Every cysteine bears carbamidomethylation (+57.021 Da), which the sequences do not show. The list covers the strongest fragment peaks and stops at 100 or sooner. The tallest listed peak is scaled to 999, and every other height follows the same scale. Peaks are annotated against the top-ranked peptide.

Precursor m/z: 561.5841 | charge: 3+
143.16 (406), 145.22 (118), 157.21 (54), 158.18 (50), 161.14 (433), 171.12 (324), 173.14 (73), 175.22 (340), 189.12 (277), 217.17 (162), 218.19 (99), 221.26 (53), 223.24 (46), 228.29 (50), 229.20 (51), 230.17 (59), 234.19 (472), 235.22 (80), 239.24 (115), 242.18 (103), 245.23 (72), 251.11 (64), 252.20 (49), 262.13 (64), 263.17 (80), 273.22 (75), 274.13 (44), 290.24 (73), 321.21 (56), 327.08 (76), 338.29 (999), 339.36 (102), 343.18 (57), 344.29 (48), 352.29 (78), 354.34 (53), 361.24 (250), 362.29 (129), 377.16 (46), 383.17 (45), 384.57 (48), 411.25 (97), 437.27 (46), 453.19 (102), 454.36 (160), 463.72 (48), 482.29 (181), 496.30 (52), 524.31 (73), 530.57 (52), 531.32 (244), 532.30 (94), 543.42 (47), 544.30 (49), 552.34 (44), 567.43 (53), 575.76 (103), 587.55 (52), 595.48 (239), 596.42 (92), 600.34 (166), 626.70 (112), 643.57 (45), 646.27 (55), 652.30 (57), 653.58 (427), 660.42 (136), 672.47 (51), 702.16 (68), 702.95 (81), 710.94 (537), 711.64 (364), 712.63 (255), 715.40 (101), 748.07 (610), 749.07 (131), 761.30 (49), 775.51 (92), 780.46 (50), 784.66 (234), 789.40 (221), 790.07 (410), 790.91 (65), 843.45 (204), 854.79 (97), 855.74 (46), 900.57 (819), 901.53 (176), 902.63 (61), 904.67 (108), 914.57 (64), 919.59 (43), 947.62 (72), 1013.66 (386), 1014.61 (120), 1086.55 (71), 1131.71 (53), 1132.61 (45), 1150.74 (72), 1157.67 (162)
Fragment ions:
157.21,y1-H2O
161.14,a2
171.12,b2-H2O
175.22,y1
189.12,b2
242.18,b3-H2O
321.21,y2-NH3
338.29,y2
453.19,y3
575.76,y10^2
600.34,y4
626.70,y11^2
715.40,y5
748.07,y14^2
789.40,y15-H2O^2
843.45,y7
900.57,y8
901.53,y8+i
1013.66,y9
1014.61,y9+i
1150.74,y10
Putative IDs:
#1 STAGDTHLGGADFDYR	very strong
Modified residues: none | Protein: Chaperone protein DnaK (dnaK, Q9RY23) | Location: 212-227 | Organism: Deinococcus radiodurans

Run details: Enzyme: trypsin. The spectra were recorded with HCD fragmentation. Fragments were measured at unit resolution, so match them within 0.5 m/z.